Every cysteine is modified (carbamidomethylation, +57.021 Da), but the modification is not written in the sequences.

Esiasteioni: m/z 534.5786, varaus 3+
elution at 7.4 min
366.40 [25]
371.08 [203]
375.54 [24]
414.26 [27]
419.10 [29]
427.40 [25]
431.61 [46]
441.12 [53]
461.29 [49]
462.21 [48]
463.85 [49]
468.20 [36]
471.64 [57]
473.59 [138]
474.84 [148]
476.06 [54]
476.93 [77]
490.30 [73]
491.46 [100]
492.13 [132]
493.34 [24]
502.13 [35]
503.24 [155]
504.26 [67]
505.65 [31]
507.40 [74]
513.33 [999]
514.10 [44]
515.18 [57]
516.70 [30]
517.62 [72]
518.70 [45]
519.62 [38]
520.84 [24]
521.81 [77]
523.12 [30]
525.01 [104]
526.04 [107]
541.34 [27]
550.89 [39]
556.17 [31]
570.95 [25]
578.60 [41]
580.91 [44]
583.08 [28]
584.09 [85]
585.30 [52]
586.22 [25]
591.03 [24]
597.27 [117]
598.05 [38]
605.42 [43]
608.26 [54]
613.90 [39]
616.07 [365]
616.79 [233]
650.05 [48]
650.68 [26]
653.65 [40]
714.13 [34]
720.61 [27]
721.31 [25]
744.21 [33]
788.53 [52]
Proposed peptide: RVDPEM(+15.99)HAQAM(+15.99)ER
Certainty: 0.99
PTMs: oxidation on M6 and oxidation on M11; Elemental formula: C63H104N22O23S2; Monoisotopic mass: 1600.7086 Da; Precursor mass error: +3.3 ppm; Bond coverage: 5 of 12; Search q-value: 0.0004; Order taken from the database: R1-D3, A8-R13
Labelled peaks: b3 (371.08); b4 (468.20); y8++ (503.24); b5 (597.27); y10++ (616.07); y6 (721.31); b6 (744.21)

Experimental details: Proteolysis was carried out with trypsin. Fragment spectra were generated by CID and measured on LTQ Orbitrap. Low-resolution MS/MS; allow 0.5 m/z on fragment masses.